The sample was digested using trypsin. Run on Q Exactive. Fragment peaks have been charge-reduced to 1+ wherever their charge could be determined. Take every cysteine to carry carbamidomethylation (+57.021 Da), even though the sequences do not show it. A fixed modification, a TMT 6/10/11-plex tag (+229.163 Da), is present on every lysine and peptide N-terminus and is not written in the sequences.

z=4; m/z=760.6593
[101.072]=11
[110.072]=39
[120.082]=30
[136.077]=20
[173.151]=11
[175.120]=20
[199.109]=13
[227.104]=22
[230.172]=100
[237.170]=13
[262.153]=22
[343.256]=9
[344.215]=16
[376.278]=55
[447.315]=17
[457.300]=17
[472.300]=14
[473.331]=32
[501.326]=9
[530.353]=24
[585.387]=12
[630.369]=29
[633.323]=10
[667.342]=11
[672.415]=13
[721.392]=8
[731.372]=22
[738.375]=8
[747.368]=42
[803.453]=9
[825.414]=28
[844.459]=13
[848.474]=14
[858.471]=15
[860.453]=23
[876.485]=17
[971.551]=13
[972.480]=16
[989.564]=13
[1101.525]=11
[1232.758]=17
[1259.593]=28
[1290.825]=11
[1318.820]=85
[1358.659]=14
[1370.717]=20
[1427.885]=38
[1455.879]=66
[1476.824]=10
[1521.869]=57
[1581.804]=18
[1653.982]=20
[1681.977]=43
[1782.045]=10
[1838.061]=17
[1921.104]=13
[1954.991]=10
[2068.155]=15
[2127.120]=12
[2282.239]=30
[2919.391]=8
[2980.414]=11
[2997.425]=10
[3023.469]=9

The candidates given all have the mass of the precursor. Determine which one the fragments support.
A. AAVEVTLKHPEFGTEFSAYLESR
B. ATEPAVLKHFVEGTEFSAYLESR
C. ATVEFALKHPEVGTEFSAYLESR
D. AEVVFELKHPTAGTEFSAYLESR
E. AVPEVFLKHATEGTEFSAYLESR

Option C. Count of matched b and y ions: 10 for A, 10 for B, 17 for C, 10 for D and 10 for E.

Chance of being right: 0.99
Identified fragments:
intact tag 230.172
b8 1318.820
b9 1455.879
b11 1681.977
imm H 110.072
a9 1427.885
a3 473.331
imm F 120.082
b4 630.369
y7 825.414
y11 1259.593
y2 262.153
int(PE) 227.104
y1 175.120
imm Y 136.077
a11 1653.982
b13 1838.061
y8 972.480
b15 2068.155
b6 848.474
y12 1358.659
b14-H2O 1921.104
int(PE-CO) 199.109
y5 667.342
a8 1290.825
y9 1101.525
b3 501.326
y6 738.375